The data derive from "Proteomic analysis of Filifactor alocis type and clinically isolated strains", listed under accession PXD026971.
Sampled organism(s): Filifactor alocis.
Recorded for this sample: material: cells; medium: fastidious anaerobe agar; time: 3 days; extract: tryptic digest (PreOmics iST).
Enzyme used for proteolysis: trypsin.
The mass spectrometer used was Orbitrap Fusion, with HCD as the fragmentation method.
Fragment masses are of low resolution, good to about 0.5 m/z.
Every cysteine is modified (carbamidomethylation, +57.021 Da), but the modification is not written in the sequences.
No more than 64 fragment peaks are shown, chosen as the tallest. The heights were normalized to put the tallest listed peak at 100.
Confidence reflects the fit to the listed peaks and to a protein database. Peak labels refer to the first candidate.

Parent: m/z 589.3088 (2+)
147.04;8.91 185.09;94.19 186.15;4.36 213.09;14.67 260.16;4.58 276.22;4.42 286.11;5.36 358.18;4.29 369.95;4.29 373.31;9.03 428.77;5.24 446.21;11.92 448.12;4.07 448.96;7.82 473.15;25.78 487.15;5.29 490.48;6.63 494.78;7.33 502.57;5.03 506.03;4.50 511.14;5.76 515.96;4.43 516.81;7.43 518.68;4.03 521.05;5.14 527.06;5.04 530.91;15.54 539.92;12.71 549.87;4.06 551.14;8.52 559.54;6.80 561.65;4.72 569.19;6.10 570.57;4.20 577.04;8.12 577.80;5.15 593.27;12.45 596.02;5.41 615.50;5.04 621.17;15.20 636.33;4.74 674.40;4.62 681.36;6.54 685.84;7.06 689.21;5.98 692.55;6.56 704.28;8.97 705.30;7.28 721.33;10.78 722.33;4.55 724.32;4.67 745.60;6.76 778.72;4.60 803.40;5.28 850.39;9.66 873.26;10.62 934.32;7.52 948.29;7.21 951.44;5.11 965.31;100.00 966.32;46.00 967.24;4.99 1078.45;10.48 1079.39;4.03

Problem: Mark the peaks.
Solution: 147.04 [y1], 276.22 [y2], 446.21 [y4], 593.27 [y5], 721.33 [y6], 850.39 [y7], 965.31 [y8], 1078.45 [y9], 539.92 [y9 2+], 213.09 [b2], 948.29 [y8-NH3], 530.91 [y9-H2O 2+], 185.09 [a2], 704.28 [y6-NH3 or a6], 722.33 [y6 isotope], 966.32 [y8 isotope], 1079.39 [y9 isotope]

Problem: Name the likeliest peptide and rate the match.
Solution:
  VIDEQFGIEK (very strong)

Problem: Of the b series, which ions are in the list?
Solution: b2.

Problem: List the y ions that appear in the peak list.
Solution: y1, y2, y4, y5, y6, y7, y8 and y9.